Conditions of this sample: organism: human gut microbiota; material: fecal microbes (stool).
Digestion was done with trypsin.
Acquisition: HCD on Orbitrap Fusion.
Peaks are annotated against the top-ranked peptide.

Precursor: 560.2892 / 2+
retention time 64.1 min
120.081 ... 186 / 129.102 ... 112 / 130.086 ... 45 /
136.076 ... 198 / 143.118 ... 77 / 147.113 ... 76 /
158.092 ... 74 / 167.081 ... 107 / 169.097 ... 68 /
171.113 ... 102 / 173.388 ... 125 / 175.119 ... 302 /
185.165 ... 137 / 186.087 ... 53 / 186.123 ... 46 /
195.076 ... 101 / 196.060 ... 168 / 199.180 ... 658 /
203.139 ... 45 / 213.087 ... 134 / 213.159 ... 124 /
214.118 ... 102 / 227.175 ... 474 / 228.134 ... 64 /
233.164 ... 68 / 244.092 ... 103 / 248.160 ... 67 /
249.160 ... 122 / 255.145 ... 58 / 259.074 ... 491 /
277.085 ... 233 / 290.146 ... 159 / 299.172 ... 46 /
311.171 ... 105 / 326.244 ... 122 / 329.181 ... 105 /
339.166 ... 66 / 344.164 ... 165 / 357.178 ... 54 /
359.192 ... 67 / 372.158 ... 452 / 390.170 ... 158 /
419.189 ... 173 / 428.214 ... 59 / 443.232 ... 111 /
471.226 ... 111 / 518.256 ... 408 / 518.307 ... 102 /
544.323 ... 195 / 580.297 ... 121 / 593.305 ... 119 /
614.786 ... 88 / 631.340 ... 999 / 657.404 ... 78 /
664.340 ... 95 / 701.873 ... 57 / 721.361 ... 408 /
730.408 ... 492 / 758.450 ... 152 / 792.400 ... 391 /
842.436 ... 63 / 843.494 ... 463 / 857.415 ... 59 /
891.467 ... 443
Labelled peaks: y1-NH3 = 158.092; y1 = 175.119; b2-CH4SO = 213.087; b2-H2O = 259.074; b2 = 277.085; y2 = 290.146; internal LVI = 326.244; b3-H2O = 372.158; b3 = 390.170; y3 = 419.189; b4-H2O = 471.226; y4 = 518.256; y5 = 631.340; y6 = 730.408; y7 = 843.494
Suggested sequence: EM[Oxidation]LVIVEDR - confident
Modified residues: oxidation on M2
Formula: C47H82N12O17S
Calculated mass: 1118.5642 Da
Mass error: -0.3 ppm
Intensity explained: 42%
Cleavages seen: 7 of 8
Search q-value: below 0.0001
Neutral mass: 1118.564 Da
Order not shown by the fragments: E1-M2